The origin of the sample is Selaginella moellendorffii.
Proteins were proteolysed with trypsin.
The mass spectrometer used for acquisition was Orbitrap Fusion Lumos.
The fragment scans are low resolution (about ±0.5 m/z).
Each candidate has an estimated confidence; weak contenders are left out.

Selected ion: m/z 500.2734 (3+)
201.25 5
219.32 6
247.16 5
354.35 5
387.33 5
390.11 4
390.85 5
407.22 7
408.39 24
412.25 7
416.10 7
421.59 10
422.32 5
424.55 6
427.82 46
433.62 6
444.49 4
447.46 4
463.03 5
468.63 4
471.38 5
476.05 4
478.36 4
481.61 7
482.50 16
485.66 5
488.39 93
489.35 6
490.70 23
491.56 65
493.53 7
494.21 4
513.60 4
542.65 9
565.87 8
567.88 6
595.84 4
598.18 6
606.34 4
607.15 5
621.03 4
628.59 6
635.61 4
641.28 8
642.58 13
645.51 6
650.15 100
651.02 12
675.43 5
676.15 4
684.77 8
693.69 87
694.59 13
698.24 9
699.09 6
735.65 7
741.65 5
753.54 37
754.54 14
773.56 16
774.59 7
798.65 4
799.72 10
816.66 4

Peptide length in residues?
15 residues.

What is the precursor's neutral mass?
By the relation M = (m/z − 1.00728) × 3, M is 1497.798 Da.

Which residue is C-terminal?
The residue is lysine (K).

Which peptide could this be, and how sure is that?
ISSQAATVGGFHVPK (confidence 0.98)

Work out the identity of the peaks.
b2 (201.25); b9++ (408.39); b4 (416.10); b10-H2O++ or y13-H2O+++ (427.82); y11++ (542.65); y12++ (606.34); y13++ (650.15); y14++ (693.69)

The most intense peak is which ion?
That peak, m/z 650.15, is y13++: the last 13 residues (SQAATVGGFHVPK), charge 2+.

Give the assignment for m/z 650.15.
You are looking at y13++ at m/z 650.15, which corresponds to the last 13 residues (SQAATVGGFHVPK), charge 2+.

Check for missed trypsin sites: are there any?
No, none.

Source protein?
Cytochrome P450-dependent monooxygenase (B2XCJ6), residues 363 to 377; the same sequence is also encoded elsewhere (other genes: 2).